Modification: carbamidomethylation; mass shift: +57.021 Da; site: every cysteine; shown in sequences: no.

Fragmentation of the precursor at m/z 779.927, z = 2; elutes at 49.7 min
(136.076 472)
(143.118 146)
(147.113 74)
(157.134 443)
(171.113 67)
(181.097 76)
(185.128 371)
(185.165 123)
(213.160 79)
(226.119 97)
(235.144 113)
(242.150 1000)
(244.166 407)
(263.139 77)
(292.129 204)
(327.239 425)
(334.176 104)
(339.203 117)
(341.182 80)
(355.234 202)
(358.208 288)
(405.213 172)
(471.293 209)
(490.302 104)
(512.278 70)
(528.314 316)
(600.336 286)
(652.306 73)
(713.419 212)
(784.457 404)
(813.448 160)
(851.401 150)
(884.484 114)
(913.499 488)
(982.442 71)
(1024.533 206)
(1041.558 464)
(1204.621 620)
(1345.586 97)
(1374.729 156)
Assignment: ALGLYQEAIELNPK, 99%
Modifications: none; Share of listed intensity explained: 81%; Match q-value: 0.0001; Source protein: Photosystem I assembly protein Ycf3 (ycf3, P74063); Residues: 91-104; Taxon: Synechocystis sp.; Stretches of unproven order: A1-L2
Explained peaks: 242.150 b3+, 1204.621 y10+, 913.499 y8+, 136.076 immonium Y, 1041.558 y9+, 157.134 a2+, 327.239 a4+, 244.166 y2+, 784.457 y7+, 185.128 b2+, 358.208 y3+, 600.336 y5+, 713.419 y6+, 471.293 y4+, 1024.533 y9-NH3+, 292.129 int. YQ, 355.234 b4+, 405.213 int. LYQ, 1374.729 y12+, 143.118 int. LG-CO, 334.176 int. GLY, 341.182 y3-NH3+, 147.113 y1+, 512.278 y9-H2O++, 171.113 int. LG

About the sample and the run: The specimen is from Synechocystis sp. PCC 6803 substr. GT-I. The digest was prepared with trypsin. Run on Q Exactive HF, fragmented with HCD.